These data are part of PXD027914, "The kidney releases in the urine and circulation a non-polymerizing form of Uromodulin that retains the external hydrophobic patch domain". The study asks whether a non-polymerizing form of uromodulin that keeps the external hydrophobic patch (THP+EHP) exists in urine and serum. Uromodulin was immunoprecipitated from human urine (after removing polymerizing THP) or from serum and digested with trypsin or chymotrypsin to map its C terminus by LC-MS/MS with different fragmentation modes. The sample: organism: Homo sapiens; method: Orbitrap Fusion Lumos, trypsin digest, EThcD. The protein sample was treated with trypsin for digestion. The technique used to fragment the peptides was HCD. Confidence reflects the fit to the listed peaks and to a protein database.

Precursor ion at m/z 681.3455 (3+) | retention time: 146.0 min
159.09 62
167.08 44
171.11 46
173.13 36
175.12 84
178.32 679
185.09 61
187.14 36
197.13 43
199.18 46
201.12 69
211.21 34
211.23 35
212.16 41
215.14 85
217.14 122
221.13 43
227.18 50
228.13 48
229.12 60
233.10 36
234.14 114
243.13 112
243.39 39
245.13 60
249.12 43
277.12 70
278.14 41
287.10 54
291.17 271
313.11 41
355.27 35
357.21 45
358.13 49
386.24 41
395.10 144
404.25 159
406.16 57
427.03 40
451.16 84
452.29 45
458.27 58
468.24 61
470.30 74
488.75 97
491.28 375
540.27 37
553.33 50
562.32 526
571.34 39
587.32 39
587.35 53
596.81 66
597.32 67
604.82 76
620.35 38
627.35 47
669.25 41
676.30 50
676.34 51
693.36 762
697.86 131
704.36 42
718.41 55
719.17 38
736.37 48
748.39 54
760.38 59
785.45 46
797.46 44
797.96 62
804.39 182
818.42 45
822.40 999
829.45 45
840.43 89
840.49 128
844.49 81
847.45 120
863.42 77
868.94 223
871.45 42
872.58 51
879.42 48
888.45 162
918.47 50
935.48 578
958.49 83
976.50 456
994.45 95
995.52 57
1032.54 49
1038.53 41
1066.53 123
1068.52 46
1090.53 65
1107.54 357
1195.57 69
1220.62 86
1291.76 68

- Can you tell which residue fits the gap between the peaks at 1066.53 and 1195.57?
  A difference of 129.04 is observed; it matches glutamate (E), residue mass 129.04.

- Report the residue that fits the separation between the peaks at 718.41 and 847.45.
  Between the peaks lies a gap of 129.04, matching glutamate (E), for which the residue mass is 129.04.

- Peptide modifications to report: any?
  No, nothing to report.

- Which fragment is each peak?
  int. LG 171.11
int. IT-28 187.14
int. IT-18 197.13
a2 201.12
int. IT 215.14
int. ML-28 217.14
int. TF-28 221.13
b2 229.12
y2 234.14
int. LE 243.13
int. ML 245.13
int. TF 249.12
int. FE 277.12
y3 291.17
b3 357.21
y4-18 386.24
y4 404.25
int. FEE 406.16
b4-18 452.29
y9^2 468.24
b4 470.30
b8^2 488.75
y5 491.28
b5-18 553.33
y6 562.32
b5 571.34
y7 693.36
b6 718.41
y8-18 804.39
y8 822.40
b7-18 829.45
b7 847.45
y9 935.48
b8-18 958.49
b8 976.50
y10 1066.53
b9 1107.54
y11 1195.57
b10 1220.62

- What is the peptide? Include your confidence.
  LDKITFEEMLEMASLGSK
Chance of being right: 99%
Lower-ranked matches: none

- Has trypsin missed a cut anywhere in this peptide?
  Uncut after K3; total 1.